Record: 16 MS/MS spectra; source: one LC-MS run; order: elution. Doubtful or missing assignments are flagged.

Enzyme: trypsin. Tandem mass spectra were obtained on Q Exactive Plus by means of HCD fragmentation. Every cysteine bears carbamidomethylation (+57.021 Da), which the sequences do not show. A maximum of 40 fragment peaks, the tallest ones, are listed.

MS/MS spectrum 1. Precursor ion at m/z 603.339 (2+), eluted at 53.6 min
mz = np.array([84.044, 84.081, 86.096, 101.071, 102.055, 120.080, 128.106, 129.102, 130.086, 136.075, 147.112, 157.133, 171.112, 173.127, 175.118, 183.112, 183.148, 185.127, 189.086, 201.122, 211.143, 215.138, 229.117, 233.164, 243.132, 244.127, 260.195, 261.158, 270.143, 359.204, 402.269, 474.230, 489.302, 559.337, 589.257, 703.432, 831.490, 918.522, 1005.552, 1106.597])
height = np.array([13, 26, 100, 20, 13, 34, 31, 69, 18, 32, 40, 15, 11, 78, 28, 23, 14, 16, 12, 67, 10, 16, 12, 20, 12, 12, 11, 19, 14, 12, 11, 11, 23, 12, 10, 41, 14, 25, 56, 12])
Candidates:
1. VTSSQTLSAALK (0.99)
Modified residues: none
Explained intensity: 71%
Observed mass: 1204.663 Da
Fragment annotation: imm(Q-NH3) (84.044), imm(K-NH3) (84.081), imm(L/I) (86.096), imm(Q) (101.071), y1-H2O (129.102), y1-NH3 (130.086), y1 (147.112), internal AL-CO (157.133), a2 (173.127), b2-H2O (183.112), internal AL (185.127), internal TS (189.086), b2 (201.122), internal TL (215.138), y2 (260.195), b3-H2O (270.143), y4 (402.269), y5 (489.302), y7 (703.432), y8 (831.490), y9 (918.522), y10 (1005.552), y11 (1106.597)

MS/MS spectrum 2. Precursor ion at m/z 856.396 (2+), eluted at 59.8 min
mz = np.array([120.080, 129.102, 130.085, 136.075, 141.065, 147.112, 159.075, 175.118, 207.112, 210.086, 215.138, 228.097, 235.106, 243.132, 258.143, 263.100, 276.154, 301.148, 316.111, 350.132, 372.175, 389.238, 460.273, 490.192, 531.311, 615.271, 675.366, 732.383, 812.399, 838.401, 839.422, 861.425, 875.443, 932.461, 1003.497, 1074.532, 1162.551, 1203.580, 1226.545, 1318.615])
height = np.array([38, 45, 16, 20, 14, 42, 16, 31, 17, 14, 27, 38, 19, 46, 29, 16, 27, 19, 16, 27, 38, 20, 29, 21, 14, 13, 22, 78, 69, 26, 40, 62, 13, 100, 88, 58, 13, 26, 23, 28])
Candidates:
1. GTSFDEAAAEGGSAAIEK via the M+1 peak (0.99)
Modified residues: none
Explained intensity: 75%
Observed mass: 1710.777 Da (M+1 peak)
Fragment annotation: imm(F) (120.080), y1-H2O (129.102), y1-NH3 (130.085), b2-H2O (141.065), y1 (147.112), b2 (159.075), internal SF-CO (207.112), internal IE-CO (215.138), b3-H2O (228.097), internal SF (235.106), internal IE (243.132), y2-H2O (258.143), internal FD (263.100), y2 (276.154), internal DEA (316.111), internal SFD (350.132), y3 (389.238), y4 (460.273), b5-H2O (490.192), y5 (531.311), y7 (675.366), y8 (732.383), y9 (861.425), y10 (932.461), y11 (1003.497), y12 (1074.532), y13 (1203.580), y14 (1318.615)

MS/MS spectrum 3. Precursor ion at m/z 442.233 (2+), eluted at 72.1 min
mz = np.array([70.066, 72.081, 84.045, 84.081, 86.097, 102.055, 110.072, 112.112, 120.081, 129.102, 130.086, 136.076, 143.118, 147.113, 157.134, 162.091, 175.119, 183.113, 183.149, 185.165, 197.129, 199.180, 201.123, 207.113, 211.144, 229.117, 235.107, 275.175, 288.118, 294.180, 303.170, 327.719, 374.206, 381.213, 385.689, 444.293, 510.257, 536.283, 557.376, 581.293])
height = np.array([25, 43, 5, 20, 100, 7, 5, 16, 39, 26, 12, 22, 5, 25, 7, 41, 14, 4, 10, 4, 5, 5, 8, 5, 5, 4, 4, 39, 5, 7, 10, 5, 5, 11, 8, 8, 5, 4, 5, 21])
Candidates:
1. [Delta:H(2)C(2)]-IYAESFK (0.85)
Modified residues: an acetaldehyde adduct on the N-terminus
Explained intensity: 64%
Observed mass: 882.451 Da
Fragment annotation: imm(E-H2O) (84.045), imm(K-NH3) (84.081), imm(L/I) (86.097), imm(E) (102.055), a1 (112.112), imm(F) (120.081), y1-H2O (129.102), y1-NH3 (130.086), imm(Y) (136.076), y1 (147.113), internal YA-CO (207.113), internal YA (235.107), a2 (275.175), internal AES (288.118), y2 (294.180), b2 (303.170), b3 (374.206), y3 (381.213), y4 (510.257), y5 (581.293)

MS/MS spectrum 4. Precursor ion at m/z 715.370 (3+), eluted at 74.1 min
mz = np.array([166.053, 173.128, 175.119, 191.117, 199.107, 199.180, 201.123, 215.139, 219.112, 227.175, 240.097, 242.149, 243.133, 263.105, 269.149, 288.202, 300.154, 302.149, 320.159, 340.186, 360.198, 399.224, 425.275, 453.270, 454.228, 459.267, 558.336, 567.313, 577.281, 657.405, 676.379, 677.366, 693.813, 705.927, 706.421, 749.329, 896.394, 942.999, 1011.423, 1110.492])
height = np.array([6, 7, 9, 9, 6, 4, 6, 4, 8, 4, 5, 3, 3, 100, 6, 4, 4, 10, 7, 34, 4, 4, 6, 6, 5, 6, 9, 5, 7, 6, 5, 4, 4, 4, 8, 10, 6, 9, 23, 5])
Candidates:
1. EQASSDRPELTAAQVVVAGGR via the M+3 peak (0.50)
2. EQASSDRPELTAAQ[Deamidated]VVVAGGR via the M+2 peak (0.40)
A deamidated peptide is hard to tell from a heavier isotope of the unmodified one.
Observed mass: 2143.088 Da (M+3 peak)
Fragment annotation (first sequence): y1 (175.119), b2-H2O (240.097), y4 (360.198), y5 (459.267), y6 (558.336), y7 (657.405)

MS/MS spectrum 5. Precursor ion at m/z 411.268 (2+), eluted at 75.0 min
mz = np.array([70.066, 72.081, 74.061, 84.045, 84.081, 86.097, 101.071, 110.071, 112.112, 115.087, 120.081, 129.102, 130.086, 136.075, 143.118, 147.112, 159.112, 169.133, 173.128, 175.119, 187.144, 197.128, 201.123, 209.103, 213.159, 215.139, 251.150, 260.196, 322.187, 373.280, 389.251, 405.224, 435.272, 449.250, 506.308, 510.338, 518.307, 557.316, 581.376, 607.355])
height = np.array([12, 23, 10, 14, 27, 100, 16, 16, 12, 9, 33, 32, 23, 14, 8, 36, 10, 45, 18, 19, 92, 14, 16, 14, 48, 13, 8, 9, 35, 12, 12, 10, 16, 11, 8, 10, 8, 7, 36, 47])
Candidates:
1. [Delta:H(2)C(2)]-TLAHLLK (0.85)
Modified residues: an acetaldehyde adduct on the N-terminus
Explained intensity: 47%
Observed mass: 820.521 Da
Fragment annotation: imm(T) (74.061), imm(K-NH3) (84.081), imm(L/I) (86.097), imm(H) (110.071), y1-H2O (129.102), y1-NH3 (130.086), y1 (147.112), a2 (213.159), y2 (260.196), internal LAH (322.187), y3 (373.280), internal LAHL (435.272), b4 (449.250), y4 (510.338), y5 (581.376)

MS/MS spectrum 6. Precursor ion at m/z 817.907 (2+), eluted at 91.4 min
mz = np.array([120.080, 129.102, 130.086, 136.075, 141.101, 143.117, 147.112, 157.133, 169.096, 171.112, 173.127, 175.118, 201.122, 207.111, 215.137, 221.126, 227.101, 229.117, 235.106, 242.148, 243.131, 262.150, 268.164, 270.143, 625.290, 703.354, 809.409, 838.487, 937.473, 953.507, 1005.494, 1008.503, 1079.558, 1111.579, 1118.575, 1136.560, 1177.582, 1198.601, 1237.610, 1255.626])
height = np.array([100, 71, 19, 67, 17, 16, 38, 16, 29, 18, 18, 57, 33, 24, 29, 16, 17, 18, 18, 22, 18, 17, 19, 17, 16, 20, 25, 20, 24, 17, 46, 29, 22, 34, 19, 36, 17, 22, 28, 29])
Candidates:
1. LDPATGAAQALAESYR via the M+1 peak (0.90)
Modified residues: none
Explained intensity: 33%
Observed mass: 1633.799 Da (M+1 peak)
Fragment annotation: imm(Y) (136.075), y1 (175.118), a2 (201.122), b2 (229.117), internal PAT (270.143), y5 (625.290), y14²⁺ (703.354), y7 (809.409), y8 (937.473), y9 (1008.503), y11 (1136.560), y12 (1237.610)

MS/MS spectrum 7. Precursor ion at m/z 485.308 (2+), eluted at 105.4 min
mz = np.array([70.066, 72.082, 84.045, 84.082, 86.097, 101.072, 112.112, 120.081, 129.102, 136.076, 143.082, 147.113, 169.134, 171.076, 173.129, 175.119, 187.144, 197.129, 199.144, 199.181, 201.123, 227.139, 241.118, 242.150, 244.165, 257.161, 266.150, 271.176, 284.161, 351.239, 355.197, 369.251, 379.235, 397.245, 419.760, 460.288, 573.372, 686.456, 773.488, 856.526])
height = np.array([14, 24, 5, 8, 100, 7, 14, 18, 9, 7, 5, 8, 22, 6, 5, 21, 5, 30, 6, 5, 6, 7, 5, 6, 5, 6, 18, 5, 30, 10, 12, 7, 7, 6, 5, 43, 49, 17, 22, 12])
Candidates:
1. [Delta:H(2)C(2)]-LGSLLSVVR (0.55)
Observed mass: 968.601 Da
Fragment annotation: imm(V) (72.082), imm(L/I) (86.097), a1 (112.112), a2 (169.134), internal SL-CO (173.129), y1 (175.119), b2 (197.129), internal VV (199.144), internal SL (201.123), y2-NH3 (257.161), b3-H2O (266.150), b3 (284.161), a4 (369.251), b4-H2O (379.235), b4 (397.245), y4 (460.288), y5 (573.372), y6 (686.456), y7 (773.488)

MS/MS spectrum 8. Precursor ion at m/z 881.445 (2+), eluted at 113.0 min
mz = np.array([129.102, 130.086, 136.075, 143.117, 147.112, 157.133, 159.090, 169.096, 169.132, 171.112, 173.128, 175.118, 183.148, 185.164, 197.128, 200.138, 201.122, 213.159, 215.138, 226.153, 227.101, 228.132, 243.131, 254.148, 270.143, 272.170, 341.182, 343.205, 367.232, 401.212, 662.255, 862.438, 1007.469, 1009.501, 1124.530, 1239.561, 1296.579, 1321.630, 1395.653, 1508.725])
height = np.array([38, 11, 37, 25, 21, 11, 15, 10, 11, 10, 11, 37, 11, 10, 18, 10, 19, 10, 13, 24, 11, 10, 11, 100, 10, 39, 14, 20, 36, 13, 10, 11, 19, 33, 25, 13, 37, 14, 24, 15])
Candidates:
1. [Delta:H(2)C(2)]-VQIVGDDFFVTNPER (0.85)
Modified residues: an acetaldehyde adduct on the N-terminus
Explained intensity: 53%
Observed mass: 1760.875 Da
Fragment annotation: internal VT-CO (173.128), y1 (175.118), internal IV-CO (185.164), internal VT (201.122), internal IV (213.159), a2 (226.153), internal PE (227.101), b2 (254.148), b3 (367.232), y3 (401.212), y7 (862.438), y8 (1009.501), y9 (1124.530), y10 (1239.561), y11 (1296.579), y12 (1395.653), y13 (1508.725)

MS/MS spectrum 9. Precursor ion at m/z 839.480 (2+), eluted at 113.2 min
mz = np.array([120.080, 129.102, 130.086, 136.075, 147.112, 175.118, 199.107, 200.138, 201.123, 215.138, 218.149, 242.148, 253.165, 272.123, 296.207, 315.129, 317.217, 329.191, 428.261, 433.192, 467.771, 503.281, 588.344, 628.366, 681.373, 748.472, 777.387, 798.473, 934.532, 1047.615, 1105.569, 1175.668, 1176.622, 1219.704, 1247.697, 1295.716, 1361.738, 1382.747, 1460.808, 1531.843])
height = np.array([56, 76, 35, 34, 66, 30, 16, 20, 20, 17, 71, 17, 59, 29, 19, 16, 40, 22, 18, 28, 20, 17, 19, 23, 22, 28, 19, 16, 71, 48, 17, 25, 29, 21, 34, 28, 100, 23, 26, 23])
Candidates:
1. [Delta:H(2)C(2)]-LRPELLGEIQADVAK (0.45)
Observed mass: 1676.945 Da
Fragment annotation: y1-H2O (129.102), y1-NH3 (130.086), y1 (147.112), y2-H2O (200.138), y2-NH3 (201.123), y2 (218.149), internal IQ (242.148), b2 (296.207), internal QAD (315.129), y3 (317.217), b8²⁺ (467.771), y5 (503.281), b10²⁺ (588.344), b12²⁺ (681.373), b6 (748.472), b8 (934.532), b9 (1047.615), b10 (1175.668), b12 (1361.738), y13 (1382.747), b13 (1460.808), b14 (1531.843)

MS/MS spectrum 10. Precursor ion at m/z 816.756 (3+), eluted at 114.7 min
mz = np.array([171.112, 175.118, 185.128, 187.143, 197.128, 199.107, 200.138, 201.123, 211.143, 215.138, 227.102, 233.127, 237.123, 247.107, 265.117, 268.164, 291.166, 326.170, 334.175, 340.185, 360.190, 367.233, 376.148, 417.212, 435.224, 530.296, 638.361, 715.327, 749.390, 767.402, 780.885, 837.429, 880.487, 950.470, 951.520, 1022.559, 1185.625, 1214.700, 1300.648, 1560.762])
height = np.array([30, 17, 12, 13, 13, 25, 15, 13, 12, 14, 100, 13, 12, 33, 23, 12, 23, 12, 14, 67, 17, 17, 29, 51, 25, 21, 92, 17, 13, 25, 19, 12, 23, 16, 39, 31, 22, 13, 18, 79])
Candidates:
1. AVYTLPELPYDYAALEPHISGK via the M+1 peak (0.99)
Modified residues: none
Explained intensity: 89%
Observed mass: 2447.246 Da (M+1 peak)
Fragment annotation: b2 (171.112), internal AL (185.128), internal TL-CO (187.143), internal TL-H2O (197.128), internal PE-CO (199.107), internal IS (201.123), internal LP (211.143), internal TL (215.138), internal PE (227.102), internal YT-CO (237.123), internal YT-H2O (247.107), internal YT (265.117), y3 (291.166), b3 (334.175), internal LPE (340.185), internal PYD (376.148), b4-H2O (417.212), b4 (435.224), b5-H2O (530.296), y6 (638.361), internal PELPYD (715.327), y7-H2O (749.390), y7 (767.402), y14²⁺ (780.885), y15²⁺ (837.429), y8 (880.487), y17²⁺ (950.470), y9 (951.520), y10 (1022.559), y11 (1185.625), y12 (1300.648), y14 (1560.762)

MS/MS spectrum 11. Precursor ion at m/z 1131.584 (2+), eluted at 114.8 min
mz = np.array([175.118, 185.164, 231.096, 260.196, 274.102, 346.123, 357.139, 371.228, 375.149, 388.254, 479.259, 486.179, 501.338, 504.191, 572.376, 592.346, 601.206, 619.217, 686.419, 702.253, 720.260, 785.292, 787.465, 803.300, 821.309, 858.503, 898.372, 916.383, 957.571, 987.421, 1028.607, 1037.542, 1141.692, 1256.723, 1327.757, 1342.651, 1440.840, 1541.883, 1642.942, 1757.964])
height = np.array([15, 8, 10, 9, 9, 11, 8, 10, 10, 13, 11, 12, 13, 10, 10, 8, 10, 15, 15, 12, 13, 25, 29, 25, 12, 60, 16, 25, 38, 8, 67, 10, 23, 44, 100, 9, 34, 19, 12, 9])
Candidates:
1. SGETEDTTIADIAVATNALQIK via the M+1 peak (0.99)
Modified residues: none
Explained intensity: 87%
Observed mass: 2261.153 Da (M+1 peak)
Fragment annotation: internal ET (231.096), y2 (260.196), b3 (274.102), internal TED (346.123), b4-H2O (357.139), y3-NH3 (371.228), b4 (375.149), y3 (388.254), b5-H2O (486.179), y4 (501.338), b5 (504.191), y5 (572.376), b6-H2O (601.206), b6 (619.217), y6 (686.419), b7-H2O (702.253), b7 (720.260), y7 (787.465), b8-H2O (803.300), b8 (821.309), y8 (858.503), b9-H2O (916.383), y9 (957.571), b10-H2O (987.421), y10 (1028.607), y11 (1141.692), y12 (1256.723), y13 (1327.757), y14 (1440.840), y15 (1541.883), y16 (1642.942), y17 (1757.964)

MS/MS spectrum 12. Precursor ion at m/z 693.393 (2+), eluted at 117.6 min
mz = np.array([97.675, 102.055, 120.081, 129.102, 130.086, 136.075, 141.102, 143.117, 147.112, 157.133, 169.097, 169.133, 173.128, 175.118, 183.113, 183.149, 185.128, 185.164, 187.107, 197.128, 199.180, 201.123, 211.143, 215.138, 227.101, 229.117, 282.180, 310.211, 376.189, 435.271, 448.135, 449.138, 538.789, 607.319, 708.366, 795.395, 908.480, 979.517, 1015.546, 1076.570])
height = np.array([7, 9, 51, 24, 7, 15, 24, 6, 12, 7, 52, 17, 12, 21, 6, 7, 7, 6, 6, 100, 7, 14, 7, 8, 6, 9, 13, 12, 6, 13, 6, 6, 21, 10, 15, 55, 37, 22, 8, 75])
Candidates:
1. [Delta:H(2)C(2)]-LGIPAISTGDIFR (0.85)
Modified residues: an acetaldehyde adduct on the N-terminus
Explained intensity: 82%
Observed mass: 1384.771 Da
Fragment annotation: imm(F) (120.081), internal PA-CO (141.102), internal AI-CO (157.133), internal PA (169.097), a2 (169.133), internal IS-CO (173.128), y1 (175.118), internal IS-H2O (183.113), internal IP-CO (183.149), internal AI (185.128), b2 (197.128), internal IS (201.123), internal IP (211.143), internal DI (229.117), internal IPA (282.180), b3 (310.211), y3 (435.271), y10²⁺ (538.789), y5 (607.319), y6 (708.366), y7 (795.395), y8 (908.480), y9 (979.517), y10 (1076.570)

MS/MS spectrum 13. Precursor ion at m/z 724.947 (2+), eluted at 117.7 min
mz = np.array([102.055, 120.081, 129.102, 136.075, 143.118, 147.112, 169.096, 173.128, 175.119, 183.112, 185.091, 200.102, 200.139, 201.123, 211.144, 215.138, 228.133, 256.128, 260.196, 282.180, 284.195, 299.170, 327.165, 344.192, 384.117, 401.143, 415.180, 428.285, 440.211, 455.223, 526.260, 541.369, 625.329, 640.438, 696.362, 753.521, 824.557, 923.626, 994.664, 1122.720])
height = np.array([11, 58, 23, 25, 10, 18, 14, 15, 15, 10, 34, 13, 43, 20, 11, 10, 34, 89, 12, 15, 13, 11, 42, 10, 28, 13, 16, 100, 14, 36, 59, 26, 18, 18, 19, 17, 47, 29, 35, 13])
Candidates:
1. [Delta:H(2)C(2)]-TGAAQAVALVLPALK (0.90)
Modified residues: an acetaldehyde adduct on the N-terminus
Explained intensity: 71%
Observed mass: 1447.879 Da
Fragment annotation: y1-H2O (129.102), y1 (147.112), internal PA (169.096), b2 (185.091), internal AQ (200.102), internal LP (211.144), a3 (228.133), b3 (256.128), y2 (260.196), internal LPA (282.180), internal VAL (284.195), a4 (299.170), b4 (327.165), y4 (428.285), b5 (455.223), b6 (526.260), y5 (541.369), b7 (625.329), y6 (640.438), b8 (696.362), y7 (753.521), y8 (824.557), y9 (923.626), y10 (994.664), y11 (1122.720)

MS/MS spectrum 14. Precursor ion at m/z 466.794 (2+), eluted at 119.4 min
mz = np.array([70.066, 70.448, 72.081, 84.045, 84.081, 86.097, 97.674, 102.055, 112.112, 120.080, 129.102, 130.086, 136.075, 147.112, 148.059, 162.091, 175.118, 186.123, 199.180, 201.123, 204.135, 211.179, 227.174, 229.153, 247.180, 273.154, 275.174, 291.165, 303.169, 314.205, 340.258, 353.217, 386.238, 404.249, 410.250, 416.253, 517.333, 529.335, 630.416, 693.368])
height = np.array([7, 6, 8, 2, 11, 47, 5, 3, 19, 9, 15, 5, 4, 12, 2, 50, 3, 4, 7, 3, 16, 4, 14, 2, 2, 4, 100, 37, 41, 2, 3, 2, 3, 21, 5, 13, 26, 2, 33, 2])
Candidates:
1. [Delta:H(2)C(2)]-LYILLSGK (0.85)
Modified residues: an acetaldehyde adduct on the N-terminus
Explained intensity: 80%
Observed mass: 931.573 Da
Fragment annotation: imm(K-NH3) (84.081), imm(L/I) (86.097), a1 (112.112), y1-H2O (129.102), y1-NH3 (130.086), imm(Y) (136.075), y1 (147.112), y2-H2O (186.123), internal IL-CO (199.180), internal LS (201.123), y2 (204.135), internal IL (227.174), y3-H2O (273.154), a2 (275.174), y3 (291.165), b2 (303.169), internal LLS (314.205), internal ILL (340.258), y4-H2O (386.238), y4 (404.249), b3 (416.253), y5 (517.333), b4 (529.335), y6 (630.416)

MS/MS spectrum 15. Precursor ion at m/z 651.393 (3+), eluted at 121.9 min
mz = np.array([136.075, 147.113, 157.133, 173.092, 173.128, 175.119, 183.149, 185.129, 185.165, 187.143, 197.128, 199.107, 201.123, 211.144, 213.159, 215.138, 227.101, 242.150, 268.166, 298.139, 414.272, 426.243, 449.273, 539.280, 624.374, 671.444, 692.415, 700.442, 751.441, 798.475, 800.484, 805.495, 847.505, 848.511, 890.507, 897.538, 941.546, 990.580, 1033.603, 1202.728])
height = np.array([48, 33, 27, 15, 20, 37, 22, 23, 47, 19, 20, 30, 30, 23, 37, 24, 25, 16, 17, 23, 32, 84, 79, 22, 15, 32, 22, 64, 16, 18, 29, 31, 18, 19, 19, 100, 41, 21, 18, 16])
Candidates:
1. KLPIFGVDALPEALQLVK via the M+1 peak (0.90)
Modified residues: none
Explained intensity: 29%
Observed mass: 1951.157 Da (M+1 peak)
Fragment annotation: y1 (147.113), internal PEA (298.139), y8²⁺ (449.273), internal PEALQ (539.280), y6 (671.444), y7 (800.484), y8 (897.538), b9 (941.546)

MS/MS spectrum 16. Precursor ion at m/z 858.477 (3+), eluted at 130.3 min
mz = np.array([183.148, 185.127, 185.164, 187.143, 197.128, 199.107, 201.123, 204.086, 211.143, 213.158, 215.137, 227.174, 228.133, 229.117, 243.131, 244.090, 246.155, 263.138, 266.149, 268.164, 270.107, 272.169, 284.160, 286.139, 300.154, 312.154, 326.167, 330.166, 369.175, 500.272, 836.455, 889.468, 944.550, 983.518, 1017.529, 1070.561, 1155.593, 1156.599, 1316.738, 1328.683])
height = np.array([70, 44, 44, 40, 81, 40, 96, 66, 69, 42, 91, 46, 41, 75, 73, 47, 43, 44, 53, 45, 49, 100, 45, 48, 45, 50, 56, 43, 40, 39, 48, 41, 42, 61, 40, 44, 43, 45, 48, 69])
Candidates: no peptide assigned
Observed mass: 2572.409 Da